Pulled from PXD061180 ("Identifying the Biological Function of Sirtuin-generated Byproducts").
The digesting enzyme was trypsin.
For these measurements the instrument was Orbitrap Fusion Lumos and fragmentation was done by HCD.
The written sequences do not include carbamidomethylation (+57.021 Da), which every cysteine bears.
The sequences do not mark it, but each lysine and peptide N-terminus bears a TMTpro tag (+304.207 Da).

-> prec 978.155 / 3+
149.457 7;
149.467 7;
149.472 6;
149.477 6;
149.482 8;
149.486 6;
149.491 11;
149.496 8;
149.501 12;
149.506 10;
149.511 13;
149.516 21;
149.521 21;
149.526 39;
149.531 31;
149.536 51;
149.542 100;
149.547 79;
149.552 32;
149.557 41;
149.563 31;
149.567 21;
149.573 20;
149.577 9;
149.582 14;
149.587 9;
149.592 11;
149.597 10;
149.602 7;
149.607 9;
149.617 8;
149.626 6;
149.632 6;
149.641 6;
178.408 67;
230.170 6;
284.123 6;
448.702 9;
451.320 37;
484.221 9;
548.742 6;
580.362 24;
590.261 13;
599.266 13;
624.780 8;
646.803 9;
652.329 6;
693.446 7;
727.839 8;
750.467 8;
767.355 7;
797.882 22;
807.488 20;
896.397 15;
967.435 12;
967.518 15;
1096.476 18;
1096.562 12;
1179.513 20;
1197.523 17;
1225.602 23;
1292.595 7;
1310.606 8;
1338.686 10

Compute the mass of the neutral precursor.
(m/z − 1.00728) × 3 = 2931.443 Da.

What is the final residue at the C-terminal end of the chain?
K (lysine).

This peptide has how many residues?
21 residues.

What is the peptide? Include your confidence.
M[Oxidation]AEDEAETIGNLIEECGGLEK 99%

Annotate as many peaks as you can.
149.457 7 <n/a>;
149.467 7 <n/a>;
149.472 6 <n/a>;
149.477 6 <n/a>;
149.482 8 <n/a>;
149.486 6 <n/a>;
149.491 11 <n/a>;
149.496 8 <n/a>;
149.501 12 <n/a>;
149.506 10 <n/a>;
149.511 13 <n/a>;
149.516 21 <n/a>;
149.521 21 <n/a>;
149.526 39 <n/a>;
149.531 31 <n/a>;
149.536 51 <n/a>;
149.542 100 <n/a>;
149.547 79 <n/a>;
149.552 32 <n/a>;
149.557 41 <n/a>;
149.563 31 <n/a>;
149.567 21 <n/a>;
149.573 20 <n/a>;
149.577 9 <n/a>;
149.582 14 <n/a>;
149.587 9 <n/a>;
149.592 11 <n/a>;
149.597 10 <n/a>;
149.602 7 <n/a>;
149.607 9 <n/a>;
149.617 8 <n/a>;
149.626 6 <n/a>;
149.632 6 <n/a>;
149.641 6 <n/a>;
178.408 67 <n/a>;
230.170 6 <n/a>;
284.123 6 <n/a>;
448.702 9 <n/a>;
451.320 37 <y1>;
484.221 9 <n/a>;
548.742 6 <n/a>;
580.362 24 <y2>;
590.261 13 <n/a>;
599.266 13 <n/a>;
624.780 8 <n/a>;
646.803 9 <n/a>;
652.329 6 <b3>;
693.446 7 <y3>;
727.839 8 <n/a>;
750.467 8 <y4>;
767.355 7 <b4>;
797.882 22 <n/a>;
807.488 20 <y5>;
896.397 15 <b5>;
967.435 12 <b6>;
967.518 15 <y6>;
1096.476 18 <b7>;
1096.562 12 <y7>;
1179.513 20 <b8-H2O>;
1197.523 17 <b8>;
1225.602 23 <y8>;
1292.595 7 <b9-H2O>;
1310.606 8 <b9>;
1338.686 10 <y9>

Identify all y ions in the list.
y1, y2, y3, y4, y5, y6, y7, y8 and y9.